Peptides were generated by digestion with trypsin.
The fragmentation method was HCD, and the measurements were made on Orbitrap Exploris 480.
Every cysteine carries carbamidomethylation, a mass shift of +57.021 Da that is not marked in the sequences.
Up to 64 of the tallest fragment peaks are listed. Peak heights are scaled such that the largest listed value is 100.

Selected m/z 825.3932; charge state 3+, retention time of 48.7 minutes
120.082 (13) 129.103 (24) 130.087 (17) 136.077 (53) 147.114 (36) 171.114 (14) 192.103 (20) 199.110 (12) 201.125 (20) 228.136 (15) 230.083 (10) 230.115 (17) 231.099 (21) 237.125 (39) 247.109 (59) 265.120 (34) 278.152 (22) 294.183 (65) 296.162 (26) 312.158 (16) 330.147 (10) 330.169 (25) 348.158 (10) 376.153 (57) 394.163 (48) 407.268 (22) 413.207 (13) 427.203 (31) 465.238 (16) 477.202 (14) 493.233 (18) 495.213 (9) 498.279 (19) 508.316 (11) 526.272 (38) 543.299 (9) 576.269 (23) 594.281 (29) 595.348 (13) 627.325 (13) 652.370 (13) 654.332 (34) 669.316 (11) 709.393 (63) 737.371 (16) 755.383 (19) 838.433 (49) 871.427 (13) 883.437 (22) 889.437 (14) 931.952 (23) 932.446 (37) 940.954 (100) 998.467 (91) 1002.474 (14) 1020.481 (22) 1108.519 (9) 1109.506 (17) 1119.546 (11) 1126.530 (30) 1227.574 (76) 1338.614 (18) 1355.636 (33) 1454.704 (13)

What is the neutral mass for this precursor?
With 1.00728 as the proton mass, (m/z − 1.00728) × 3 = 2473.158 Da.

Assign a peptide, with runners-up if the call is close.
YTEVTPPTMVQTQCEGGSTLFK
Posterior probability: 99%

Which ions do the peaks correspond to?
940.954 is y17 2+, 998.467 is y9, 1227.574 is y11, 294.183 is y2, 709.393 is y7, 247.109 is b2-H2O, 376.153 is b3-H2O, 136.077 is Imm-Y, 838.433 is y8, 394.163 is b3, 237.125 is a2, 526.272 is int(PPTMV), 932.446 is y17-NH3 2+, 147.114 is y1, 654.332 is int(PPTMVQ), 265.120 is b2, 1355.636 is y12, 427.203 is int(PPTM), 1126.530 is y10, 594.281 is b5, 296.162 is int(TPP), 330.169 is int(TEV), 129.103 is y1-H2O, 576.269 is b5-H2O, 931.952 is y17-H2O 2+, 407.268 is y3, 278.152 is int(TPP-H2O), 1020.481 is b9, 231.099 is int(TE), 201.125 is int(VT), 1338.614 is y12-NH3, 493.233 is b4, 230.115 is int(QT), 1109.506 is y10-NH3, 130.087 is y1-NH3, 465.238 is a4, 312.158 is int(TEV-H2O), 228.136 is int(VQ), 171.114 is int(TP-CO), 889.437 is b8, 1002.474 is b9-H2O, 871.427 is b8-H2O, 120.082 is Imm-F, 1454.704 is y13, 595.348 is y5, 652.370 is y6, 199.110 is int(TP), 508.316 is y4, 669.316 is y12-H2O 2+, 1119.546 is b10, 330.147 is int(PTM), 1108.519 is y10-H2O

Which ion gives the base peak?
You are looking at y17 2+ at m/z 940.954, which corresponds to the last 17 residues (PPTMVQTQCEGGSTLFK), charge 2+.

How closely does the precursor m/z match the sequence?
Theoretical m/z 825.3908; mass error +2.9 ppm.

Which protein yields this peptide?
Asparagine--tRNA ligase, cytoplasmic (LOC113503013, A0A7E5WIQ6), residues 271 to 292.

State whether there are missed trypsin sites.
Missed cleavages: none.